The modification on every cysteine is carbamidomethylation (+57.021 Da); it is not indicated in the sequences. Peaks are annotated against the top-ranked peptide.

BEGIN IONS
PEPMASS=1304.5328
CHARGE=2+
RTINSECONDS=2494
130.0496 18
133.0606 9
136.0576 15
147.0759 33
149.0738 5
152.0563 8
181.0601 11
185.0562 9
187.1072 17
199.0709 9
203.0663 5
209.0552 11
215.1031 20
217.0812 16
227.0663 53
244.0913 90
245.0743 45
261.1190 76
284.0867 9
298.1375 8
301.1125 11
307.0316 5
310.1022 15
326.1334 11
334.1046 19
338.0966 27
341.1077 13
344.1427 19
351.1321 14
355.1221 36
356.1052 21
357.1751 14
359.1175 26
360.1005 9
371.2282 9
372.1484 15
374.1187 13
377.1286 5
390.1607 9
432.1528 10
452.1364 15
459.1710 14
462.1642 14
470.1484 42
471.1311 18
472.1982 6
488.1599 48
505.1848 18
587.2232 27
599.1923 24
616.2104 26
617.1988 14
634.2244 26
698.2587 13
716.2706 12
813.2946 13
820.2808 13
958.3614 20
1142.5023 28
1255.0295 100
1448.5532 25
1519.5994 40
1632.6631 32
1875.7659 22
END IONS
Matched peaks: y1 at 147.0759 | y2 at 261.1190 | y3 at 390.1607 | y4 at 505.1848 | b2 at 203.0663 | b3 at 334.1046 | b4 at 462.1642 | b6 at 634.2244 | b8 at 820.2808 | b13 at 1448.5532 | b14 at 1519.5994 | b15 at 1632.6631 | b17 at 1875.7659 | y1-NH3 at 130.0496 | y2-NH3 at 244.0913 | y3-H2O at 372.1484 | y4-NH3 at 488.1599 | y6-NH3 at 716.2706 | y8-H2O at 958.3614 | y10-H2O at 1142.5023 | b2-H2O at 185.0562 | b6-H2O at 616.2104 | int(DV-CO) at 187.1072 | int(DV) at 215.1031 | int(ED-CO) at 217.0812 | int(ED-H2O) at 227.0663 | int(ED) at 245.0743 | int(QGD) at 301.1125 | int(DVE-H2O) at 326.1334 | int(DEN-H2O) at 341.1077 | int(DVE) at 344.1427 | int(EDE-H2O) at 356.1052 | int(LQD) at 357.1751 | int(DEN) at 359.1175 | int(EDE) at 374.1187 | int(DMQG) at 432.1528 | int(DVED) at 459.1710
Putative IDs:
1) SDMQGDGEEQNKEALQDVEDENQ, probability 0.99
Mods: none; Precursor mass error: -0.2 ppm; Protein match: 14-3-3 protein epsilon (YWHAE, P62258); Protein positions: 233-255; Taxon: Homo sapiens; Neutral mass: 2607.051 Da; Termini: one end was not made by the enzyme; Order not fixed by the main ion series: S1-D2, G5-D6, G7-E8, E9-E13, Q16-D17, V18-E19

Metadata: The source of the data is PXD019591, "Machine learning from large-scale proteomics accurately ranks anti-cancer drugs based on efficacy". The sample material stems from Homo sapiens. The sample: material: cancer cell line. Peptides were produced with trypsin as the protease. What were the spectra measured on? Q Exactive Plus.